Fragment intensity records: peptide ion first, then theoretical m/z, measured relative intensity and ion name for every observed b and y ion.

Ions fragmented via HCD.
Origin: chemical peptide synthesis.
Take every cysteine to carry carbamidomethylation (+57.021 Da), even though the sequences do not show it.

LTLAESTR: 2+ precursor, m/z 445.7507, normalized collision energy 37
175.119	27	y1
215.139	27	b2
276.167	5	y2
282.143	1	y5++
363.199	31	y3
492.241	37	y4
563.278	100	y5
676.362	91	y6
777.410	37	y7

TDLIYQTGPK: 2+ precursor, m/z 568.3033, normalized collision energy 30
147.113	8	y1
217.082	46	b2
244.166	9	y2
301.187	10	y3
330.166	53	b3
347.182	1	y6++
402.235	12	y4
403.724	1	y7++
443.250	5	b4
460.266	2	y8++
530.293	12	y5
693.357	100	y6
806.441	52	y7
919.525	28	y8
1034.552	4	y9

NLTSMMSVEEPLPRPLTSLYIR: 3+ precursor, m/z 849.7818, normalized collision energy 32
175.119	18	y1
228.134	49	b2
329.182	14	b3
416.214	3	b4
608.364	11	y10++
713.432	55	y12++
777.954	26	y13++
842.475	42	y14++
892.009	27	y15++
935.525	100	y16++
962.567	6	y8
1001.046	79	y17++
1066.566	38	y18++
1110.082	67	y19++
1160.606	90	y20++

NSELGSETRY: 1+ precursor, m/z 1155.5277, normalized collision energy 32
202.082	20	b2
331.125	30	b3
439.230	100	y3
825.410	77	y7
974.454	36	b9

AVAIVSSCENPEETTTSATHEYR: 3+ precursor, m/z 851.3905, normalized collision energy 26
171.113	19	b2
175.119	14	y1
242.150	55	b3
338.182	9	y2
355.234	38	b4
604.284	8	y4
761.344	29	y13++
818.366	33	y14++
863.401	13	y7
882.887	8	y15++
962.903	17	y16++
1006.419	30	y17++
1049.935	100	y18++
1065.496	12	y9
1099.469	72	y19++
1166.544	11	y10
1191.529	15	y21++
1521.682	27	y13

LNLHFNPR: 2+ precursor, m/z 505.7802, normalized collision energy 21
175.119	2	y1
228.134	72	b2
272.172	33	y2
335.675	63	y5++
341.218	19	b3
386.215	30	y3
392.217	100	y6++
418.724	2	b7++
449.238	73	y7++
478.277	43	b4
533.283	90	y4
625.346	16	b5
670.342	88	y5
739.389	17	b6
783.426	33	y6

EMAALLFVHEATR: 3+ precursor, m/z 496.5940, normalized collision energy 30
175.119	10	y1
261.090	12	b2
276.167	2	y2
307.156	50	y5++
332.127	2	b3
347.204	14	y3
356.690	30	y6++
403.165	2	b4
430.225	75	y7++
476.246	34	y4
486.767	100	y8++
543.309	79	y9++
578.827	47	y10++
613.305	85	y5
614.346	49	y11++
679.866	1	y12++
712.374	59	y6
859.442	71	y7
972.526	18	y8
1085.610	4	y9

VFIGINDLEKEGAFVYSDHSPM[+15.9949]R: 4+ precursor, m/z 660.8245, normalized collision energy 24
175.119	1	y1
247.144	36	b2
322.153	2	y5++
322.154	2	y2
360.228	2	b3
379.666	1	y6++
417.250	1	b4
423.182	1	y7++
504.714	2	y8++
506.239	2	y4
547.256	1	y14+++
627.782	1	y10++
627.965	1	y16+++
691.812	2	y12++
704.321	7	y18+++
742.016	6	y19+++
758.325	1	y6
761.023	61	y20+++
767.401	1	b14++
798.718	100	y21+++
820.380	1	y14++
845.357	2	y7
847.741	14	y22+++
884.902	2	y15++
941.444	1	y16++
998.957	1	y17++
1008.420	2	y8
1055.979	2	y18++

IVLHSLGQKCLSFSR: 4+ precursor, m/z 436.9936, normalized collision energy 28
175.119	5	y1
205.113	1	y3++
213.160	20	b2
232.155	2	b4++
248.629	1	y4++
262.151	9	y2
275.671	2	b5++
305.171	1	y5++
326.244	1	b3
332.213	2	b6++
379.546	1	b10+++
385.187	10	y6++
409.219	25	y3
417.241	4	b11+++
424.753	1	b8++
446.252	1	b12+++
449.234	16	y7++
463.303	2	b4
473.910	100	y12+++
488.801	1	b9++
496.251	57	y4
511.605	84	y13+++
513.263	3	y8++
541.774	33	y9++
544.628	98	y14+++
550.335	6	b5
568.816	6	b10++
598.316	19	y10++
609.336	35	y5
625.358	1	b11++
641.832	84	y11++
668.874	1	b12++
710.362	39	y12++
720.440	1	b7
766.904	4	y13++
769.366	32	y6
816.438	1	y14++
848.499	1	b8
897.461	6	y7
1025.520	1	y8
1082.541	2	y9
1195.625	1	y10
1282.657	1	y11

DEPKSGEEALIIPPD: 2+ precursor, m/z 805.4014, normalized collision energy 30
231.098	21	y2
245.077	1	b2
328.150	100	y3
441.234	3	y4
470.225	1	b4
472.204	2	b9++
528.746	1	b10++
557.257	1	b5
585.288	1	b11++
743.321	1	b7
872.363	1	b8
943.400	2	b9
1056.484	6	b10
1169.568	9	b11
1282.652	10	b12

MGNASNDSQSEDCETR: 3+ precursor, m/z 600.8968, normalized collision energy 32
175.119	7	y1
189.069	20	b2
303.112	30	b3
374.149	30	b4
405.209	21	y3
461.181	13	b5
565.240	45	y4
680.267	62	y5
690.251	37	b7
809.309	28	y6
896.341	100	y7

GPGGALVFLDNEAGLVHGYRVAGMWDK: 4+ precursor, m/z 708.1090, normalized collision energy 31
147.113	15	y1
155.081	16	b2
212.103	11	b3
262.140	7	y2
269.124	10	b4
340.162	27	b5
440.549	5	y11+++
448.219	6	y3
453.246	28	b6
473.571	3	y12+++
511.266	3	y13+++
530.273	6	y14+++
552.314	34	b7
553.952	10	y15+++
563.279	1	y9++
591.790	10	y10++
634.981	4	y17+++
636.281	4	y5
660.319	28	y11++
673.323	6	y18+++
699.382	22	b8
707.318	3	y6
708.373	100	b21+++
709.854	23	y12++
711.018	5	y19+++
760.041	9	y20+++
766.396	10	y13++
793.063	4	y21+++
794.906	58	y14++
806.387	3	y7
812.466	5	b9
830.425	52	y15++
892.451	3	y25+++
894.946	11	y16++
927.493	7	b10
951.968	16	y17++
1009.481	27	y18++
1041.536	4	b11
1066.023	14	y19++
1139.557	15	y20++
1170.579	2	b12
1182.572	6	y10
1189.092	3	y21++
1319.631	5	y11

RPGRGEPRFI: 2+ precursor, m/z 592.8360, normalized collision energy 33
254.161	10	b2
279.170	4	y2
311.183	5	b3
453.754	27	b8++
467.284	5	b4
514.785	31	y9++
524.305	13	b5
527.289	14	b9++
532.324	100	y4
653.348	44	b6
718.388	7	y6
931.511	5	y8
1028.564	7	y9